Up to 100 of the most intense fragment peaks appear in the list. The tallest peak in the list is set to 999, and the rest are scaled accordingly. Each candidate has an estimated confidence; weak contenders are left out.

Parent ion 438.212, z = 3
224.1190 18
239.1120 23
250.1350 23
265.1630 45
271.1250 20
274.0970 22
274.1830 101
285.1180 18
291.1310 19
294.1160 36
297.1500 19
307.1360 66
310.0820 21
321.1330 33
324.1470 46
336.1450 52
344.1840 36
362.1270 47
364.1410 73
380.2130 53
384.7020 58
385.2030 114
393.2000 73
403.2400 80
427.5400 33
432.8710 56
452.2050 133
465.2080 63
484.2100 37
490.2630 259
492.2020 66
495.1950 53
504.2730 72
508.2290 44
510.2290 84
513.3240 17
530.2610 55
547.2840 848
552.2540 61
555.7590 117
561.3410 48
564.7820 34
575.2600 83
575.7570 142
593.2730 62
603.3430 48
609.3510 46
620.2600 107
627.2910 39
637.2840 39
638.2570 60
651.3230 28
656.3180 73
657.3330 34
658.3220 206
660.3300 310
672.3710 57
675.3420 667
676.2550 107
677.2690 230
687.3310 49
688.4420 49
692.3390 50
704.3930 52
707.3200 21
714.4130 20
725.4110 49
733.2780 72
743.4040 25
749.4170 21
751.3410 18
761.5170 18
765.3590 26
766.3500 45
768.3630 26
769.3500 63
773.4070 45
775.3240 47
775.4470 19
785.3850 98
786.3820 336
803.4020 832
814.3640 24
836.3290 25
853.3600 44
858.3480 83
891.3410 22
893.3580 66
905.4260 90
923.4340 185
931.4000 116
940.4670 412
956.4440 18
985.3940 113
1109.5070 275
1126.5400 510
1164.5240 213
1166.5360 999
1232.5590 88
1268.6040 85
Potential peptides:
- WWHQQGSEVR (firm, 99%)
Elemental formula: C59H81N19O16 | Theoretical neutral mass: 1311.6109 Da | Bonds covered: 6 of 9 | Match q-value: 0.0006 | Measured neutral mass: 1311.614 Da
Ion assignments:
- y5, 547.2840
- y7, 803.4020
- y6, 675.3420
- y9, 1126.5400
- y8, 940.4670
- y7-17, 786.3820
- y9-17, 1109.5070
- y4, 490.2630
- y6-17, 658.3220
- y8-17, 923.4340
- internal WHQ, 452.2050
- y7-18, 785.3850
- b3, 510.2290
- y7-18^2, 393.2000
- y5-17, 530.2610
- internal WH, 324.1470
- b5, 766.3500
- y6-18, 657.3330

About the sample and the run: The biological source of the sample is Phytophthora nicotianae. Experimental condition: material: zoospore flagella membrane fraction; time: zoospore stage; medium: V8 liquid medium, then 2% water agar for 7 days, zoospores released in water; extract: membrane-enriched (Mem-PER), SDS-PAGE gel band in-gel tryptic digest. Digested with trypsin. The spectra were recorded on timsTOF Pro.